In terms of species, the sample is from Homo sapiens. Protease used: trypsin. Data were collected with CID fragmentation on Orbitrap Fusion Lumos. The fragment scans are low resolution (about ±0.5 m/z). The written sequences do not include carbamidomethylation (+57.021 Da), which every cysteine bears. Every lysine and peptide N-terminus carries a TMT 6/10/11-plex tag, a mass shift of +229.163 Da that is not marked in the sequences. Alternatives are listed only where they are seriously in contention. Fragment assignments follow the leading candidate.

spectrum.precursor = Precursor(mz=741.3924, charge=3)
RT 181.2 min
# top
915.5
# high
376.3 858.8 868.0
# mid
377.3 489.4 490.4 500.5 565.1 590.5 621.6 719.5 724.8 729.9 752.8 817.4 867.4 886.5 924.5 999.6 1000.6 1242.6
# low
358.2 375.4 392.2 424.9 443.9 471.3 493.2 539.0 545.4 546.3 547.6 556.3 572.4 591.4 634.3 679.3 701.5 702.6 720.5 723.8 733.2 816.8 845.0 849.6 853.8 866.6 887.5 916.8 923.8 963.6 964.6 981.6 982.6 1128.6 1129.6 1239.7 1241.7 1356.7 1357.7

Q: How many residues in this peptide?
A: Peptide length = 15 residues.

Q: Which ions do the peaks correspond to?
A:
  376.3 y1
  377.3 y1 iso1
  471.3 y2-H2O
  489.4 y2
  490.4 y2 iso1
  500.5 b7^2
  545.4 b3
  546.3 b3 iso1
  565.1 b8^2
  590.5 y3
  591.4 y3 iso1
  621.6 b9^2
  701.5 y4-H2O
  719.5 y4
  858.8 b13-H2O^2 or b13-NH3^2
  866.6 y5
  867.4 b13^2
  886.5 b6
  887.5 b6 iso1
  981.6 y6
  999.6 b7
  1128.6 b8
  1241.7 b9
  1356.7 b10

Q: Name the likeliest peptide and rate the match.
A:
1. NSNPDEIEIDFETLK: 0.99

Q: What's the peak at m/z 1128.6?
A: The ion at m/z 1128.6 is b8, corresponding to the first 8 residues (NSNPDEIE), charge 1+.

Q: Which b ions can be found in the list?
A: b3, b6, b7, b8, b9, b10 and b13.

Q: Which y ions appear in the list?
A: y1, y2, y3, y4, y5 and y6.

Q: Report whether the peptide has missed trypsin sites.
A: No.